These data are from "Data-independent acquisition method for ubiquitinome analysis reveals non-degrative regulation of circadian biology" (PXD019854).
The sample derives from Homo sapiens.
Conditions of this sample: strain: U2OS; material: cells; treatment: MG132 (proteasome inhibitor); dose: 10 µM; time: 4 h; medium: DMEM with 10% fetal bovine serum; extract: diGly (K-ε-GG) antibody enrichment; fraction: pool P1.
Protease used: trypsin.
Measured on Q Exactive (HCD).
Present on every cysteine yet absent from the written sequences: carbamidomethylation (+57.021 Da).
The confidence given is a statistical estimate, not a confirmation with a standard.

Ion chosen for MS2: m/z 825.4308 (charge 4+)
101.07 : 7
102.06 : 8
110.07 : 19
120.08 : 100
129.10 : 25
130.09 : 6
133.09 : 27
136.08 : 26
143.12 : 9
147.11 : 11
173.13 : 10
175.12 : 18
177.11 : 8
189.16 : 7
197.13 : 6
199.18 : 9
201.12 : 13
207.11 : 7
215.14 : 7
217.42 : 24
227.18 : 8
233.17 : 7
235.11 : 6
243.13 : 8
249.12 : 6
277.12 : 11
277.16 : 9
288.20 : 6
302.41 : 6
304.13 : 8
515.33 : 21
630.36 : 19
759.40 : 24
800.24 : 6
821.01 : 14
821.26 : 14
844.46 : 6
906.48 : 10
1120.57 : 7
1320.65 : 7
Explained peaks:
ion	m/z
y1 +R	175.12
y2 +I	288.20
y5 +GGI	515.33
y6 +D	630.36
y7 +E	759.40
y12	1320.65
b8	844.46
b10 +FE	1120.57
immonium E	102.06
immonium F	120.08
Proposed sequence: IPSNATLFFEIELLDFKGEDLFEDGGIIR [0.90]
Mods: none
Molecular formula: C153H232N34O47
Monoisotopic mass: 3297.6809 Da
Precursor mass error: +4.0 ppm
Share of listed intensity explained: 40%
Backbone bonds with an ion: 8 of 28
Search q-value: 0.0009
From protein: Peptidyl-prolyl cis-trans isomerase FKBP5 (FKBP5, Q13451)
Protein positions: 122-150
Order not fixed by the main ion series: I1-F8, F9-E10, I11-K17, G18-F22, G25-I27